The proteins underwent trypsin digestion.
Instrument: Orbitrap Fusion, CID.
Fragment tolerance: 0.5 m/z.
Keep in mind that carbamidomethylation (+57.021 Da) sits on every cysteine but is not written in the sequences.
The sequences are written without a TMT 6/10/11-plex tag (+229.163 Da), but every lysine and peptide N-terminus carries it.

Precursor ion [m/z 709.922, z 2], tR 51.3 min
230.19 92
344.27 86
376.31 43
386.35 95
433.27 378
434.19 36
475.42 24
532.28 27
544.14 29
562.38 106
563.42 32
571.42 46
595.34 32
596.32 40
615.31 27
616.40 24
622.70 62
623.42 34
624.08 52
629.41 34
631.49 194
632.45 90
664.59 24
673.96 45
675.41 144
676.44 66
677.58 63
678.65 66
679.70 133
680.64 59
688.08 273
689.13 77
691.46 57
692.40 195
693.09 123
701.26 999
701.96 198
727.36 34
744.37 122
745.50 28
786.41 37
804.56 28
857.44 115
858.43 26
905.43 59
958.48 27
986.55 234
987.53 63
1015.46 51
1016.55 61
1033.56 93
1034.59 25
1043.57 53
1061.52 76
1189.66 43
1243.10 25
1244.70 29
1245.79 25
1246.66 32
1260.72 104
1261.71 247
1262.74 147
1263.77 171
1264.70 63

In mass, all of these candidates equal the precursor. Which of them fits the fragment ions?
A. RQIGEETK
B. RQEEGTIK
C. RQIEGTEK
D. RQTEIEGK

D; RQTEIEGK. The counts of b and y ions that match are 5 for A, 5 for B, 5 for C and 13 for D.

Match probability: 99%
Peaks accounted for: precursor-H2O^2 (701.26), y2 (433.27), b6 (986.55), y4 (675.41), b4 (744.37), b5 (857.44), y3 (562.38), b1 (386.35), y7 (1033.56), y4 isotope (676.44), b6 isotope (987.53), y7-NH3 (1016.55), y6 (905.43), b7 (1043.57), y1 (376.31), y5-H2O (786.41), y2 isotope (434.19), b4-NH3 (727.36), y3 isotope (563.42), y5 (804.56), b4 isotope (745.50), b3 (615.31), b5 isotope (858.43), y7 isotope (1034.59)